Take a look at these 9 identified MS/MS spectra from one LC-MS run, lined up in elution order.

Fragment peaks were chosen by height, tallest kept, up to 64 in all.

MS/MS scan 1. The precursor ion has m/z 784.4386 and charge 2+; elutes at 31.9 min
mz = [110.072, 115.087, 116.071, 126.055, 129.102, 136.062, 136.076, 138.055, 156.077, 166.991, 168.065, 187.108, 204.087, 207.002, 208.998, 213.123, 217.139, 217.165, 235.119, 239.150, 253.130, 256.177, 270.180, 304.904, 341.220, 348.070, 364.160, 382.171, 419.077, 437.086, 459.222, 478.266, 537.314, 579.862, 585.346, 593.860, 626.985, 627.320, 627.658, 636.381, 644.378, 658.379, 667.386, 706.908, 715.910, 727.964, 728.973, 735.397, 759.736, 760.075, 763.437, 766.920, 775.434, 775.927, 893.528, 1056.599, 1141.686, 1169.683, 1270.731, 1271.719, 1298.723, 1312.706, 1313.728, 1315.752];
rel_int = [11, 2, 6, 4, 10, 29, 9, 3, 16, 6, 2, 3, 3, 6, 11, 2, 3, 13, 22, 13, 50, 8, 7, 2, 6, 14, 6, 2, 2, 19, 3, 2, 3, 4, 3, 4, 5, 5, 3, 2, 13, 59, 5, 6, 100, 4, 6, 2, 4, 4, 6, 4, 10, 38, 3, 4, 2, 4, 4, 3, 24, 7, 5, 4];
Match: VRQLSRLGYLEPH
ID confidence: strong, 90%
Peaks accounted for: 658.379 is b11++ | 253.130 is y2+ | 775.927 is precursor-NH3++ | 1298.723 is b11-NH3+ | 235.119 is y2-H2O+ | 156.077 is y1+ | 239.150 is b2-NH3+ | 110.072 is immonium H | 775.434 is precursor-H2O++ | 136.076 is immonium Y | 256.177 is b2+ | 1312.706 is y11+ | 706.908 is b12++ | 364.160 is y3-H2O+ | 1056.599 is b9-NH3+ | 1169.683 is b10-NH3+ | 1315.752 is b11+ | 593.860 is b10++ | 893.528 is b8-NH3+ | 537.314 is b9++ | 585.346 is b10-NH3++ | 382.171 is y3+

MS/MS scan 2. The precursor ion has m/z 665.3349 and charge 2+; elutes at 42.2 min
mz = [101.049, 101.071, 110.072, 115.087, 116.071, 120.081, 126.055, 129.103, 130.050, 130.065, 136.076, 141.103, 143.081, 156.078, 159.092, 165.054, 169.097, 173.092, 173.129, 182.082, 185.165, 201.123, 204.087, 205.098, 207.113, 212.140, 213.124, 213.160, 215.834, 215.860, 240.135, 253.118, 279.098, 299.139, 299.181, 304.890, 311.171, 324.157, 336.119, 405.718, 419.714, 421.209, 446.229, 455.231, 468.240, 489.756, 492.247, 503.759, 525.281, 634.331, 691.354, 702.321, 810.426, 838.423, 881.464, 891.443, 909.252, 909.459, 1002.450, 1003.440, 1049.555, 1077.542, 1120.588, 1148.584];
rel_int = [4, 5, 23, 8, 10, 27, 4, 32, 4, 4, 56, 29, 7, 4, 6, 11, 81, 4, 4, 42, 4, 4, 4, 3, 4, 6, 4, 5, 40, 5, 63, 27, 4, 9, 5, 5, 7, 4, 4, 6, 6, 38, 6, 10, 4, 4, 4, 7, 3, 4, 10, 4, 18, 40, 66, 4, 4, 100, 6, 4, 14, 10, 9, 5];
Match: AARYATGFAPAAY
ID confidence: very strong, 99%
Peaks accounted for: 909.459 is b9+ | 169.097 is int. AP | 881.464 is a9+ | 240.135 is int. APA | 136.076 is immonium Y | 182.082 is y1+ | 838.423 is b8+ | 421.209 is y4+ | 141.103 is int. AP-CO | 253.118 is y2+ | 120.081 is immonium F | 810.426 is a8+ | 1049.555 is a11+ | 1077.542 is b11+ | 455.231 is b9++ | 691.354 is b7+ | 1120.588 is a12+ | 115.087 is a2+ | 311.171 is int. APAA | 143.081 is b2+ | 503.759 is b10++ | 446.229 is b9-H2O++ | 419.714 is b8++ | 1148.584 is b12+ | 299.181 is b3+ | 634.331 is b6+ | 324.157 is y3+ | 492.247 is y5+ | 173.092 is int. AT | 891.443 is b9-H2O+ | 205.098 is int. GF

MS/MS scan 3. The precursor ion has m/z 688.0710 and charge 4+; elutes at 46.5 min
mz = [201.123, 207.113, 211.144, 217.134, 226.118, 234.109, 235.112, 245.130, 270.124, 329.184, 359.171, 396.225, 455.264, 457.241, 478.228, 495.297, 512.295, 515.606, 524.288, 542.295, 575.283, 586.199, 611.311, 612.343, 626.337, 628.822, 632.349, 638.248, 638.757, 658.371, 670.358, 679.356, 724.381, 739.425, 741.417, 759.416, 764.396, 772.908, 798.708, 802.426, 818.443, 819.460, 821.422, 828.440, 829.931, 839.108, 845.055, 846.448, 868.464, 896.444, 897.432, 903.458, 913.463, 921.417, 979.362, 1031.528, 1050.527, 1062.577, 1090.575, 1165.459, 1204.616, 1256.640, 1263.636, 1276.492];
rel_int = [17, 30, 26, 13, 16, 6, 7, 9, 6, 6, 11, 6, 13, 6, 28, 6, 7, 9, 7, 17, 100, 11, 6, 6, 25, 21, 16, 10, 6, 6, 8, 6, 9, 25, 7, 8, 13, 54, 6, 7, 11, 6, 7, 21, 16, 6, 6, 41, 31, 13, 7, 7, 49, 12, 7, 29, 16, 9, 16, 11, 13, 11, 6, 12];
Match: SLQWNAAHPEEDDPQYEINSRHL
ID confidence: strong, 90%
Peaks accounted for: 868.464 is y7+ | 1031.528 is y8+ | 626.337 is y5+ | 739.425 is y6+ | 628.822 is y10++ | 201.123 is b2+ | 921.417 is y15++ | 1256.640 is y10+ | 512.295 is y4+ | 329.184 is b3+

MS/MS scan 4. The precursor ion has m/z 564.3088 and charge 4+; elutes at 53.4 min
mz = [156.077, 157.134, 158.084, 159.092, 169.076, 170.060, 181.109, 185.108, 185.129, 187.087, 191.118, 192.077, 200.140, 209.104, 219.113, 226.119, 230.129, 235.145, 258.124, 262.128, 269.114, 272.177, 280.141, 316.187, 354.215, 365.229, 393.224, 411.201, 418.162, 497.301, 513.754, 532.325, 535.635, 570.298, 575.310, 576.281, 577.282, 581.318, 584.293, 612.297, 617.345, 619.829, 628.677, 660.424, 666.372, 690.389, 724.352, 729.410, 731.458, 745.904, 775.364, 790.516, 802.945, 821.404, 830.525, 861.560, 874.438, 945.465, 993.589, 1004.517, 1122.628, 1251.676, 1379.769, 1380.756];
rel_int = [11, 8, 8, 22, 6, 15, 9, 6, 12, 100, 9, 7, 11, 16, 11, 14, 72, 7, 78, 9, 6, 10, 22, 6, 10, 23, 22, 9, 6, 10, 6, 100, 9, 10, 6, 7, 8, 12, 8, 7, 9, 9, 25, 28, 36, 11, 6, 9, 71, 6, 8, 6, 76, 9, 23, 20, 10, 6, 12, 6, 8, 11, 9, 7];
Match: AWIAAHPQKEEYVAKPLRF
ID confidence: very strong, 99%
Peaks accounted for: 532.325 is y4+ | 258.124 is b2+ | 802.945 is y13++ | 230.129 is a2+ | 731.458 is y6+ | 666.372 is y17+++ | 660.424 is y5+ | 628.677 is y16+++ | 830.525 is y7+ | 159.092 is immonium W | 280.141 is int. AAH | 393.224 is int. IAAH | 209.104 is int. AH | 226.119 is int. PQ | 993.589 is y8+ | 185.129 is int. IA | 581.318 is y14+++ | 1251.676 is y10+ | 690.389 is y11++ | 200.140 is int. AK | 354.215 is int. PQK | 497.301 is y8++ | 535.635 is y13+++ | 1379.769 is y11+ | 181.109 is int. AH-CO | 775.364 is int. PQKEEY | 157.134 is int. IA-CO | 1122.628 is y9+ | 612.297 is int. PQKEE | 745.904 is y12-NH3++

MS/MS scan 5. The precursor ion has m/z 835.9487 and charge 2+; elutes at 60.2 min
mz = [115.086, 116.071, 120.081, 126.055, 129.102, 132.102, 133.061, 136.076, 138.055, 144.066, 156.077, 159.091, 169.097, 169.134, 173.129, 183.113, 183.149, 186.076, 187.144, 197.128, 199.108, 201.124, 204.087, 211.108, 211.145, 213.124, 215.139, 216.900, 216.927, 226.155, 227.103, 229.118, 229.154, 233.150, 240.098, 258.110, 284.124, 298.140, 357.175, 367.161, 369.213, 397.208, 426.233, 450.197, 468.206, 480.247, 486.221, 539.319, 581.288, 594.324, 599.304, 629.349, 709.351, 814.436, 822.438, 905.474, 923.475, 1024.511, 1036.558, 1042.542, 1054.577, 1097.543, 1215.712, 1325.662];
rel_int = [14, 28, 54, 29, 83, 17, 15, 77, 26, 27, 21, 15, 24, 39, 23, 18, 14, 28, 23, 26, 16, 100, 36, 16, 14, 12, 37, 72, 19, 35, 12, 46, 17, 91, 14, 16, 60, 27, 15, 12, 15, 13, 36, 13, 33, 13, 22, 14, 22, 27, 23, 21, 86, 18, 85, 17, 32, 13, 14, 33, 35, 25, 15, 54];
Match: EVSSTLPKEAPADLTL
ID confidence: strong, 90%
Peaks accounted for: 201.124 is a2+ | 233.150 is y2+ | 284.124 is int. PAD | 1325.662 is b13+ | 229.118 is b2+ | 215.139 is y2-H2O+ | 426.233 is int. PKEA | 1054.577 is y10+ | 1042.542 is b10+ | 594.324 is int. PKEAPA | 298.140 is b3-H2O+ | 599.304 is b6-H2O+ | 486.221 is b5-H2O+ | 629.349 is y6+ | 132.102 is y1+ | 211.108 is b2-H2O+ | 397.208 is int. PADL

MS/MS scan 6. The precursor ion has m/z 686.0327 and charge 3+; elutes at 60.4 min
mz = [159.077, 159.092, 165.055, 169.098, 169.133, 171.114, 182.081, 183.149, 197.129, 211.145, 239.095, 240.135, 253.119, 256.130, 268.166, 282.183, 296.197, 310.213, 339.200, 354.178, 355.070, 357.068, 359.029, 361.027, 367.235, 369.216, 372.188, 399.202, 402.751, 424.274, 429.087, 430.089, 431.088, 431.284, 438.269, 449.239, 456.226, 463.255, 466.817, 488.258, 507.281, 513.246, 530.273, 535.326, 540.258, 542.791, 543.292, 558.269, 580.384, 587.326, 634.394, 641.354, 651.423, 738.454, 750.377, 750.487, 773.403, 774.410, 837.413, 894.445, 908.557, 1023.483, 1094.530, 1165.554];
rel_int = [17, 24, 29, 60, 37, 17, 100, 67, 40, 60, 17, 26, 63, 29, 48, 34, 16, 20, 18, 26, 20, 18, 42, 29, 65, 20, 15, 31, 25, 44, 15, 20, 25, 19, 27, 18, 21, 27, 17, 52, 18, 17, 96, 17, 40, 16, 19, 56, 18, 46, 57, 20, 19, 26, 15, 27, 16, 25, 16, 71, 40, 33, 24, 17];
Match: SAPVVAPAVVAAEGSYVAQNR
ID confidence: very strong, 99%
Peaks accounted for: 894.445 is y8+ | 488.258 is y4+ | 587.326 is y5+ | 1023.483 is y9+ | 256.130 is b3+ | 1094.530 is y10+ | 1165.554 is y11+ | 159.077 is b2+ | 837.413 is y7+

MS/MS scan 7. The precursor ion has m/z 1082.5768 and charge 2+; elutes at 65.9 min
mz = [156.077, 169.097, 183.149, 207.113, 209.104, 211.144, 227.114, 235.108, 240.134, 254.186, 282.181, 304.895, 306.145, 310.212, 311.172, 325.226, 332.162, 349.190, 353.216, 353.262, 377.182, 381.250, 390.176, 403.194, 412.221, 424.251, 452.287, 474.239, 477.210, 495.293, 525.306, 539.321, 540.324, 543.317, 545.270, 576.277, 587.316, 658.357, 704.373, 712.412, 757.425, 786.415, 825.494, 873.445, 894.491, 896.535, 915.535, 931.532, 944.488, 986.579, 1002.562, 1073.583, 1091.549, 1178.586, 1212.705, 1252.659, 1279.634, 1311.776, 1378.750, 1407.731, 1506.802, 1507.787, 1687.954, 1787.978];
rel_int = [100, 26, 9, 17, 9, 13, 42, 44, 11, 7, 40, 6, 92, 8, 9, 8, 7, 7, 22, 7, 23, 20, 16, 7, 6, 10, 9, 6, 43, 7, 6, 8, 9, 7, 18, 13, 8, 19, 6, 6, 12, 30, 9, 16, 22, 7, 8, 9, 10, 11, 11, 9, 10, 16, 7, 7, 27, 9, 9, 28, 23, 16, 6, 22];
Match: AYAAPAIVKTSFASPLVSYAH
ID confidence: very strong, 99%
Peaks accounted for: 156.077 is y1+ | 306.145 is b3+ | 235.108 is b2+ | 477.210 is y4+ | 227.114 is y2+ | 282.181 is int. PAI | 786.415 is y7+ | 1407.731 is y13+ | 1279.634 is y12+ | 169.097 is int. AP | 1506.802 is y14+ | 377.182 is b4+ | 1787.978 is y17+ | 894.491 is y17++ | 381.250 is int. PAIV | 658.357 is b7+ | 545.270 is b6+ | 207.113 is a2+ | 390.176 is y3+ | 873.445 is y8+ | 1178.586 is y11+ | 211.144 is int. PL | 576.277 is y5+ | 757.425 is b8+ | 240.134 is int. AAP | 986.579 is b10+ | 944.488 is y9+ | 1091.549 is y10+ | 311.172 is int. AAPA | 1378.750 is b14+ | 183.149 is int. PL-CO | 209.104 is y2-H2O+ | 310.212 is int. PLV | 349.190 is a4+ | 474.239 is b5+ | 1687.954 is b17+ | 704.373 is y13++

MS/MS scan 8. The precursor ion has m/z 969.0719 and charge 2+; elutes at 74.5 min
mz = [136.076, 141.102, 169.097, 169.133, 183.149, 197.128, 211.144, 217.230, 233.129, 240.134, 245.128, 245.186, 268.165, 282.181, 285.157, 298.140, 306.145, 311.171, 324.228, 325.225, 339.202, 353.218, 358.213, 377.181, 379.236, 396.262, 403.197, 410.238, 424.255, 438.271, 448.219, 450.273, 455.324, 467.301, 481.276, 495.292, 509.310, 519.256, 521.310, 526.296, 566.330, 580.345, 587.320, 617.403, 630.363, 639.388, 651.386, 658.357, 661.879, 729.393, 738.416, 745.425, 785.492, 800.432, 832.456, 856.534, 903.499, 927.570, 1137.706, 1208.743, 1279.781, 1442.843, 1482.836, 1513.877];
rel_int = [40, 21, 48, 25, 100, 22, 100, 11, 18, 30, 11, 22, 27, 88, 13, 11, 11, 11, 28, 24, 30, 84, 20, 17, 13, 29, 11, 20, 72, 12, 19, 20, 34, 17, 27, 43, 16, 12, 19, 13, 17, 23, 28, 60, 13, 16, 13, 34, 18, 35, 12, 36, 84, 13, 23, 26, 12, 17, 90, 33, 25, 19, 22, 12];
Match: APLAAAYAAPIAAPAPFLLK
ID confidence: very strong, 99%
Peaks accounted for: 211.144 is int. PL | 183.149 is int. PL-CO | 1137.706 is y11+ | 282.181 is b3+ | 785.492 is y7+ | 353.218 is b4+ | 424.255 is b5+ | 617.403 is y5+ | 169.097 is b2+ | 495.292 is b6+ | 136.076 is immonium Y | 729.393 is b8+ | 658.357 is b7+ | 1208.743 is y12+ | 240.134 is int. AAP | 396.262 is a5+ | 587.320 is int. PLAAAY | 856.534 is y8+ | 1279.781 is y13+ | 325.225 is a4+ | 141.102 is a2+ | 450.273 is int. PIAAP | 358.213 is int. PFL | 1442.843 is y14+ | 521.310 is int. PIAAPA | 467.301 is a6+ | 377.181 is int. AAAY | 927.570 is y9+ | 639.388 is int. PAPFLL | 630.363 is a7+ | 800.432 is b9+ | 1513.877 is y15+ | 311.171 is int. AAPA | 306.145 is int. AAY | 403.197 is int. YAAP | 245.128 is int. PF

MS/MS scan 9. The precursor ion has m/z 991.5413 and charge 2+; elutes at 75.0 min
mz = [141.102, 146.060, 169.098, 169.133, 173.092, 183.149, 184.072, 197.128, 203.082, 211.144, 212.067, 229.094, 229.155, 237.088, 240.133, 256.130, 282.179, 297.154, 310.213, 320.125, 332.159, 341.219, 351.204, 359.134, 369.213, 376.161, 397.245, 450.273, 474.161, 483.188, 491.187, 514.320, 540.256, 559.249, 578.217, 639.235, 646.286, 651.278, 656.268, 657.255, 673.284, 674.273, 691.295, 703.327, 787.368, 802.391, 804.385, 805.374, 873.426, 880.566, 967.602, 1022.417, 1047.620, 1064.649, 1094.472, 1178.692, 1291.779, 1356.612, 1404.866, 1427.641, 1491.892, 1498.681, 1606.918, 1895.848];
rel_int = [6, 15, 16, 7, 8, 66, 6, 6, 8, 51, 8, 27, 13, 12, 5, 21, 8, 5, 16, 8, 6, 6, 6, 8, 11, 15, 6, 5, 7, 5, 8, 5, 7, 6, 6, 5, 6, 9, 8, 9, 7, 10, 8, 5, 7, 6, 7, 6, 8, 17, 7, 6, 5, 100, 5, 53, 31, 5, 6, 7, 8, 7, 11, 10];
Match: NNFDSLLNPSPRLPITAI
ID confidence: very strong, 99%
Peaks accounted for: 1064.649 is y10+ | 183.149 is int. LP-CO | 1178.692 is y11+ | 211.144 is int. LP | 1291.779 is y12+ | 229.094 is b2+ | 880.566 is y8+ | 376.161 is b3+ | 1606.918 is y15+ | 674.273 is b6-NH3+ | 212.067 is b2-NH3+ | 491.187 is b4+ | 691.295 is b6+ | 1491.892 is y14+ | 173.092 is int. TA | 359.134 is b3-NH3+ | 673.284 is b6-H2O+ | 787.368 is b7-NH3+ | 474.161 is b4-NH3+ | 967.602 is y9+ | 804.385 is b7+ | 1404.866 is y13+ | 578.217 is b5+ | 341.219 is int. LLN | 1047.620 is y10-NH3+ | 514.320 is y5+

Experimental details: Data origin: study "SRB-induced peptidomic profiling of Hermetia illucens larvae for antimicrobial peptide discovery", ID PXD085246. The sample originates from Hermetia illucens. The study looks for antimicrobial peptides that black soldier fly larvae make when challenged with the sulfate-reducing bacterium Desulfovibrio vulgaris. Fifth-instar larvae injected with D. vulgaris were compared with untreated control larvae by peptidomics, and upregulated peptides were screened as antimicrobial candidates. Whole larvae collected 24 h after injection were ground in liquid nitrogen and lysed in 8 M urea with protease inhibitor, sonicated and centrifuged; peptides were collected by ultrafiltration and analysed by EASY-nLC 1200 nanoLC-MS/MS on a Q Exactive HF-X. Recorded for this sample: material: whole larvae; time: fifth-instar larvae, 24 h after challenge; treatment: untreated control; extract: 8 M urea lysate, ultrafiltration filtrate (peptides). Which protease was used? None; the peptides were measured undigested. Instrument: Q Exactive HF-X (fragmentation by HCD).